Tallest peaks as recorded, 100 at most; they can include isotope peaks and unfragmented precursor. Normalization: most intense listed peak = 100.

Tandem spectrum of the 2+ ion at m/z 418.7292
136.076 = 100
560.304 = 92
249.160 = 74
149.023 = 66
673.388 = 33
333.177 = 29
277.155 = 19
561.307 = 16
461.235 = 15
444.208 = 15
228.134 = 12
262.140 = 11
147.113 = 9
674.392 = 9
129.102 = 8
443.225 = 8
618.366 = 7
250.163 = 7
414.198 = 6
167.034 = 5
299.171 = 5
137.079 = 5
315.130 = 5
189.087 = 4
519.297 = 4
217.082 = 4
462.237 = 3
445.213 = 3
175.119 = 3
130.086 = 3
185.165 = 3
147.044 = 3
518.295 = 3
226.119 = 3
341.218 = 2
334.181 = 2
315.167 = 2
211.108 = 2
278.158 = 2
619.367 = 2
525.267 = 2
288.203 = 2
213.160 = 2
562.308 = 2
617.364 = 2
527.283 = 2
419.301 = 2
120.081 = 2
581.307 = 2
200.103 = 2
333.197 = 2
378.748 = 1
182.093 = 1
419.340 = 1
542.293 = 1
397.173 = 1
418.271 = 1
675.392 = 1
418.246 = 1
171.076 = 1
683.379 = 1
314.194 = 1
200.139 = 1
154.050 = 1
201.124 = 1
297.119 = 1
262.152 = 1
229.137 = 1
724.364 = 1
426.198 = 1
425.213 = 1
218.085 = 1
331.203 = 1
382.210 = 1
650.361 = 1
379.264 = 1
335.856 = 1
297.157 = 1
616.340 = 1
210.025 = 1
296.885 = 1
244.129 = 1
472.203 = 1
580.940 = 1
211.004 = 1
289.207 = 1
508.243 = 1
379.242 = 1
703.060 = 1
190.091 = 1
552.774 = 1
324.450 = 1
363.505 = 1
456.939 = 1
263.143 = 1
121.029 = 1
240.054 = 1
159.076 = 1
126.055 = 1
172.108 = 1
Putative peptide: YLVQADK, probability 0.99
Molecular formula: C38H61N9O12; Share of listed intensity explained: 76%; Order taken from the database: none
Matched peaks: 129.102 y1-18; 130.086 y1-17; 136.076 imm. Y; 137.079 imm. Y isotope; 147.113 y1; 172.108 int. QA-28; 185.165 int. LV-28; 200.103 int. QA; 200.139 int. VQ-28; 213.160 int. LV; 228.134 int. VQ; 229.137 int. VQ isotope; 244.129 y2-18; 249.160 a2; 250.163 a2 isotope; 262.140 y2; 263.143 y2 isotope; 277.155 b2; 278.158 b2 isotope; 299.171 int. VQA; 315.130 int. QAD; 315.167 y3-18; 333.177 y3; 334.181 y3 isotope; 341.218 int. LVQ; 414.198 int. VQAD; 443.225 y4-18; 444.208 y4-17; 445.213 y4-17 isotope; 461.235 y4; 462.237 y4 isotope; 542.293 y5-18; 560.304 y5; 561.307 y5 isotope; 562.308 y5 2nd isotope; 673.388 y6; 674.392 y6 isotope; 675.392 y6 2nd isotope

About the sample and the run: Conditions of this sample: organism: Lacticaseibacillus rhamnosus; strain: PCM 489; material: extracellular vesicles; medium: MRS agar. Proteolysis: trypsin. Note that the instrument was Q Exactive HF.